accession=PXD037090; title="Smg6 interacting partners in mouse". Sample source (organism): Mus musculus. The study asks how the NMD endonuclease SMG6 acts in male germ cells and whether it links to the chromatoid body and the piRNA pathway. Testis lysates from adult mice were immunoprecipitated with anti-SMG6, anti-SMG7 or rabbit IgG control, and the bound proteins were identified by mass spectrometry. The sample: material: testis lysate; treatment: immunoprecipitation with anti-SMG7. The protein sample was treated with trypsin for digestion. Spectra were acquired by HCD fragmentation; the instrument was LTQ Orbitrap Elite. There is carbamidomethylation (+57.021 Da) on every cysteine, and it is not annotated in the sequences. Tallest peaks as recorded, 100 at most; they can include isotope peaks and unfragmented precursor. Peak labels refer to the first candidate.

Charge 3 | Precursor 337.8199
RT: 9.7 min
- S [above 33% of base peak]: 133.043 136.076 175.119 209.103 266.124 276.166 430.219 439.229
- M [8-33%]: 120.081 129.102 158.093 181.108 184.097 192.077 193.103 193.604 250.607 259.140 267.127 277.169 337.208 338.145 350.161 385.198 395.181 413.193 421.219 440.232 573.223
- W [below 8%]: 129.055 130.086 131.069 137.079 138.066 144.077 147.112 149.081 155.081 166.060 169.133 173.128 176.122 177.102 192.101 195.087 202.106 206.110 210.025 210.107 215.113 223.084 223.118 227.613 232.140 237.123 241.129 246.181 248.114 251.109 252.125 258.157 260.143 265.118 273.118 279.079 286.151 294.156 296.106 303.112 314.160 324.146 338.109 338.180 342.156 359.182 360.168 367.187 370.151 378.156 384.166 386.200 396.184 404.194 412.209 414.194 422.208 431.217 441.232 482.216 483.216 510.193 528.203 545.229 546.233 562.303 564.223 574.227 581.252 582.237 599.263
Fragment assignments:
m/z 175.119: y1 +R
m/z 276.166: y2 +T
m/z 439.229: y3 +Y
m/z 599.263: y4 +C
m/z 209.103: b2 +AH
m/z 266.124: b3 +G
m/z 413.193: b4 +F
m/z 573.223: b5 +C
m/z 158.093: y1-NH3
m/z 258.157: y2-H2O
m/z 259.140: y2-NH3
m/z 421.219: y3-H2O
m/z 581.252: y4-H2O
m/z 582.237: y4-NH3
m/z 248.114: b3-H2O
m/z 395.181: b4-H2O
m/z 181.108: a2
m/z 385.198: a4
m/z 545.229: a5
m/z 195.087: HG internal
m/z 237.123: YT-CO internal
m/z 265.118: YT internal
m/z 342.156: HGF internal
m/z 120.081: imm(F)
m/z 133.043: imm(C(cam))
m/z 136.076: imm(Y)
m/z 137.079: imm(Y) 13C
m/z 176.122: y1 13C
m/z 210.107: b2 13C
m/z 260.143: y2-NH3 13C
m/z 267.127: b3 13C
m/z 277.169: y2 13C
m/z 386.200: a4 13C
m/z 396.184: b4-H2O 13C
m/z 414.194: b4 13C
m/z 440.232: y3 13C
m/z 441.232: y3 13C2
m/z 546.233: a5 13C
m/z 574.227: b5 13C
Potential peptides:
1. AHGFCYTR [confident]
Molecular formula: C44H62N14O12S | Intensity explained: 70% | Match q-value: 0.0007 | Protein: Pyruvate dehydrogenase E1 component subunit alpha, testis-specific form, mitochondrial (Pdha2, P35487) | Measured neutral mass: 1010.438 Da